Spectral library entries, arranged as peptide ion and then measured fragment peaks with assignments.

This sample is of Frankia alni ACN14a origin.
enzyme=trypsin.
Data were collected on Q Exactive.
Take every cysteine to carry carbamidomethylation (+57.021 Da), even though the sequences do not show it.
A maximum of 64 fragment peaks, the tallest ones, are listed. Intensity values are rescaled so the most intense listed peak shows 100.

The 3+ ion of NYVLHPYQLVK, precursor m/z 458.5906
101.071 <9%> [Imm-Q] 107.050 <18%> 110.072 <74%> [Imm-H] 120.081 <8%> 129.102 <18%> [y1-18]
130.086 <18%> [y1-17] 136.076 <43%> [Imm-Y] 138.066 <5%> 143.118 <56%> 146.060 <10%>
147.044 <8%> 147.113 <29%> [y1] 157.134 <6%> 166.061 <19%> 171.113 <12%>
173.129 <17%> 175.119 <20%> 185.165 <10%> 187.144 <67%> 201.124 <9%>
209.105 <7%> 215.139 <11%> 216.066 <9%> 223.156 <17%> [int. LH-28] 233.092 <16%>
234.124 <22%> 235.120 <5%> [int. HP] 235.145 <5%> 237.087 <6%> 246.181 <8%> [y2]
250.118 <44%> [a2] 251.150 <63%> [int. LH] 261.088 <6%> [b2-17] 261.125 <6%> [int. PY] 273.123 <23%>
278.113 <6%> [b2] 303.214 <24%> 315.134 <23%> 350.218 <22%> [int. VLH] 359.265 <6%> [y3]
374.223 <17%> [y6^2] 389.181 <21%> [int. PYQ] 409.218 <8%> 427.140 <7%> 434.245 <6%>
442.753 <41%> [y7^2] 487.323 <7%> [y4] 490.278 <7%> 491.229 <5%> 499.296 <15%> [y8^2]
502.267 <18%> [int. PYQL] 504.284 <5%> [int. YQLV] 548.834 <10%> [y9^2] 595.806 <5%> 601.334 <11%> [int. PYQLV]
650.388 <9%> [y5] 660.381 <12%> 724.368 <8%> 738.398 <5%> 747.440 <100%> [y6]
851.480 <6%> 884.492 <7%> [y7] 940.446 <7%> 1039.521 <7%>
Confidence: very strong